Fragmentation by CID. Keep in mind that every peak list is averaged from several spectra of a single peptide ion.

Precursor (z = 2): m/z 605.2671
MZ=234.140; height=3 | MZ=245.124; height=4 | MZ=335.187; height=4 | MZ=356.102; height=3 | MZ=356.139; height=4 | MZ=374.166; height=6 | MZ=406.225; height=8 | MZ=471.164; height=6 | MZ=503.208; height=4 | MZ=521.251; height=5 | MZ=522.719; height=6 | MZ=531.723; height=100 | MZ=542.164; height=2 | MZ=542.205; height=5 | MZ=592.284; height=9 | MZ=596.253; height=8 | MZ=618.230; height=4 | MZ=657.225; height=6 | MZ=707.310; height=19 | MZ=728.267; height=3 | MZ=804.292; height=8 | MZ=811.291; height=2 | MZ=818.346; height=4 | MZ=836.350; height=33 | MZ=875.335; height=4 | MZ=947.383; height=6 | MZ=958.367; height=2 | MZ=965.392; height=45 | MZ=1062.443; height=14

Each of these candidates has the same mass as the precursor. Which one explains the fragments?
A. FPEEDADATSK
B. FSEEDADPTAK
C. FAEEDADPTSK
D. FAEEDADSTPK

FPEEDADATSK, labeled A. Matched b and y ions per candidate: 16 for A, 2 for B, 5 for C and 2 for D.

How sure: very high, 99%
Fragment assignments: 234.14 -> y2, 245.12 -> b2, 335.19 -> y3, 356.14 -> PEE internal, 374.17 -> b3, 406.23 -> y4, 471.16 -> PEED internal, 503.21 -> b4, 521.25 -> y5, 522.72 -> y10-H2O++, 531.72 -> y10++, 542.21 -> PEEDA internal, 592.28 -> y6, 596.25 -> parent-H2O++, 618.23 -> b5, 657.23 -> PEEDAD internal, 707.31 -> y7, 804.29 -> b7, 818.35 -> y8-H2O, 836.35 -> y8, 875.34 -> b8, 947.38 -> y9-H2O, 958.37 -> b9-H2O, 965.39 -> y9, 1062.44 -> y10